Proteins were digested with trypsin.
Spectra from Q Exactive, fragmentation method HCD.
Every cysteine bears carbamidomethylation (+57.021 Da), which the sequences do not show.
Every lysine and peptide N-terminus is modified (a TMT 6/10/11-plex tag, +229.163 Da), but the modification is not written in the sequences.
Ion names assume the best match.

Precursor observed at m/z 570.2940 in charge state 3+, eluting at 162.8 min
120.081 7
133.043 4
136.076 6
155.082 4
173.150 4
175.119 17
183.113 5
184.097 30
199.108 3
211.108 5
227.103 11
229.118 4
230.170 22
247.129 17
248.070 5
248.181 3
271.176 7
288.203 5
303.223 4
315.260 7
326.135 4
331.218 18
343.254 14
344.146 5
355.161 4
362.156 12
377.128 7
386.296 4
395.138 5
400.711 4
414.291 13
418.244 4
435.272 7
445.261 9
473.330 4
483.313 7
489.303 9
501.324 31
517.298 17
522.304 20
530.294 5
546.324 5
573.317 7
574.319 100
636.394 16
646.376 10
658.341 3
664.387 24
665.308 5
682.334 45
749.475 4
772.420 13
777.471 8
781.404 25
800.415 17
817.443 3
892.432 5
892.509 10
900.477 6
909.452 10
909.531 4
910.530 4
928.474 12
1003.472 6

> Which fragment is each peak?
immonium F = 120.081, immonium C(cam) = 133.043, GP internal = 155.082, y1 = 175.119, PE-CO internal = 199.108, PE internal = 227.103, intact tag = 230.170, CS internal = 248.070, y2-NH3 = 271.176, y2 = 288.203, a1 = 303.223, b1 = 331.218, PEQ internal = 355.161, CSF-H2O internal = 377.128, CSF internal = 395.138, y3-NH3 = 418.244, y3 = 435.272, a2 = 489.303, b2 = 517.298, y4 = 522.304, a3 = 546.324, b3 = 574.319, y5-NH3 = 665.308, y5 = 682.334, a5 = 772.420, y6 = 781.404, b5 = 800.415, y7-NH3 = 892.432, a6 = 900.477, b6 = 928.474

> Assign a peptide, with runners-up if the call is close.
TWGPEQVCSFLR, firm, 99%

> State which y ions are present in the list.
y1, y2, y3, y4, y5 and y6.